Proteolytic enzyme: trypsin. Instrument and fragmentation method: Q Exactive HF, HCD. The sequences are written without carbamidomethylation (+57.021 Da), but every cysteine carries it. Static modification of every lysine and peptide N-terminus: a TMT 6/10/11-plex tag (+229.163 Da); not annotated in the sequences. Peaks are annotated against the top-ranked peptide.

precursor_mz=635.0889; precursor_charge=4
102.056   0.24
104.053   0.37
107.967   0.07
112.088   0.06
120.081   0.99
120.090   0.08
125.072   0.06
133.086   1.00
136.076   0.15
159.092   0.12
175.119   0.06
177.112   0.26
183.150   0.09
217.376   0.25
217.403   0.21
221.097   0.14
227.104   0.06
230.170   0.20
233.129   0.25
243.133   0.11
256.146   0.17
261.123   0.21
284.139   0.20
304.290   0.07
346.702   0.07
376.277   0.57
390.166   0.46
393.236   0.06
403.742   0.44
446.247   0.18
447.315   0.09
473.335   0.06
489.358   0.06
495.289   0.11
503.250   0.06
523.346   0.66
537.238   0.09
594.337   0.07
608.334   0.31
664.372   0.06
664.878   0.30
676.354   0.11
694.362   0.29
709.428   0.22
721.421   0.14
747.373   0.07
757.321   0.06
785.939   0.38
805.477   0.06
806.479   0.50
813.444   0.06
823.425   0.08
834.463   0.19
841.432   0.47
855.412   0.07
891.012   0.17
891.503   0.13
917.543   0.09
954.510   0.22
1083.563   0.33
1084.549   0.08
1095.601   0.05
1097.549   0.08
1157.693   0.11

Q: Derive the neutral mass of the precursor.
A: Take the m/z, subtract 1.00728, multiply what remains by 4, and you get 2536.326 Da.

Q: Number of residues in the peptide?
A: The peptide has 18 residues.

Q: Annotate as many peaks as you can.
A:
mz,ion
221.097,y2
757.321,y6
446.247,b2
495.289,b5++
608.334,b7++
664.878,b8++
721.421,b9++
785.939,b10++
834.463,b11++
891.012,b12++
390.166,PYE internal
503.250,IPYE internal
537.238,PYEF internal
747.373,PIPYEF internal
102.056,E immonium
104.053,M immonium
120.081,F immonium
136.076,Y immonium
230.170,tag ion

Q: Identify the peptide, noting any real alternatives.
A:
* TN(deam)GKEPELLEPIPYEFMA (95%)

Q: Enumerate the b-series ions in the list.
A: b2, b5, b7, b8, b9, b10, b11 and b12.